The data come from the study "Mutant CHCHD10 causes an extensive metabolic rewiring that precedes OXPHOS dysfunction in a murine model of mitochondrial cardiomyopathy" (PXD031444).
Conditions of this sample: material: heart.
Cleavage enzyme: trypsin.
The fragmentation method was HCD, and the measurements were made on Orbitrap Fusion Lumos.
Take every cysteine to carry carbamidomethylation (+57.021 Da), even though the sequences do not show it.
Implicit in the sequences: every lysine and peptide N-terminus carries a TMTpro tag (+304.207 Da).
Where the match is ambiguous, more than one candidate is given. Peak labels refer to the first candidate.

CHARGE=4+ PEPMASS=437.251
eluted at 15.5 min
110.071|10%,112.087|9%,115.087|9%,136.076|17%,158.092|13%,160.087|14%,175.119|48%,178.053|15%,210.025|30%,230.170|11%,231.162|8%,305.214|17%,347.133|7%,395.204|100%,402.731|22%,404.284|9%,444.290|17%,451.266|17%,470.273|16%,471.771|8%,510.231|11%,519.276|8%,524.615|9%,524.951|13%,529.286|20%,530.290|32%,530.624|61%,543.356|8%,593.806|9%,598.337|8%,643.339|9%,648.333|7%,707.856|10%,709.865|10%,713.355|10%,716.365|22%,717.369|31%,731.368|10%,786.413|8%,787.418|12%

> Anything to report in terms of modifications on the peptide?
No, none to report.

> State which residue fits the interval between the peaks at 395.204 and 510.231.
That is a gap of 115.027, so it matches aspartate (D) (residue mass 115.027).

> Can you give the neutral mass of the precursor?
In daltons, 1744.975, from (m/z − 1.00728) × 4.

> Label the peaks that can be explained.
395.204 (y3), 175.119 (y1), 402.731 (b4(2+)), 529.286 (y6(2+)), 136.076 (imm(Y)), 305.214 (whole tag), 451.266 (b6(3+)), 470.273 (b7(3+)), 158.092 (y1-17), 510.231 (y4), 593.806 (y7(2+)), 643.339 (y8(2+)), 112.087 (imm(R-17)), 471.771 (y5(2+)), 543.356 (b2-17), 231.162 (b1(2+))

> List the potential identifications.
RVEDKDGYR
Match confidence: 0.99

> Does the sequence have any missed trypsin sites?
2, namely after R1 and K5.